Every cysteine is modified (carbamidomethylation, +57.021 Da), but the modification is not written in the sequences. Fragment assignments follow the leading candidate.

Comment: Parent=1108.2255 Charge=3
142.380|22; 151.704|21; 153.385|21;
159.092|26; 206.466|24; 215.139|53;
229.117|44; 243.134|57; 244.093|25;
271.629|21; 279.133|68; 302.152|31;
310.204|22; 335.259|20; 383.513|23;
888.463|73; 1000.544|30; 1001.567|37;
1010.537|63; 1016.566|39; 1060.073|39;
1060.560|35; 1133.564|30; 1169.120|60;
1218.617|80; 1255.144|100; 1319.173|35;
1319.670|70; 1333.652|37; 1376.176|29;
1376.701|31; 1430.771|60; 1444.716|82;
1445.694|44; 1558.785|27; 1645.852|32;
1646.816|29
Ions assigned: {"y7": 888.463, "y8": 1016.566, "y10": 1218.617, "y12": 1430.771, "y14": 1645.852, "y18^2": 1010.537, "y19^2": 1060.073, "y21^2": 1169.120, "y23^2": 1255.144, "y25^2": 1319.173, "b2": 243.134, "a2": 215.139, "internal ID": 229.117, "internal AGD": 244.093, "y25^2 13C": 1319.670}
Assignment: EIIDTNGAGDAFVGGFLSQLVSDKPLTECIR - 90%
Modifications: only the fixed ones | Monoisotopic mass: 3321.6551 Da | Intensity explained: 54% | Bond coverage: 11 of 30 | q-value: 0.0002 | Protein match: Adenosine kinase (ADK, P55263) | Position in protein: 308-338 | Taxon: Homo sapiens | Precursor neutral mass: 3321.655 Da | Order not shown by the fragments: E1-I2, I3-N6, G7-A8, G9-D10, A11-F12, G14-L17, S18-Q19, L20-V21, S22-D23, P25-R31

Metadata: This sample is of Homo sapiens origin. The study asks which post-translational modifications leucyl-tRNA synthetase (LARS) acquires when cells are stimulated with amino acids, linked to its lysosomal, mTORC1-activating role. FLAG-tagged LARS expressed in HEK293T cells was affinity-purified after 24 h amino acid starvation or after 1 h amino acid restimulation, and the LARS gel band was analysed for phosphorylation. Sample details: strain: HEK293T; material: cells; genotype: overexpression of FLAG-tagged LARS; extract: anti-FLAG affinity purification, in-gel digest of LARS band. Proteolytic enzyme: trypsin. Spectra from Orbitrap Eclipse.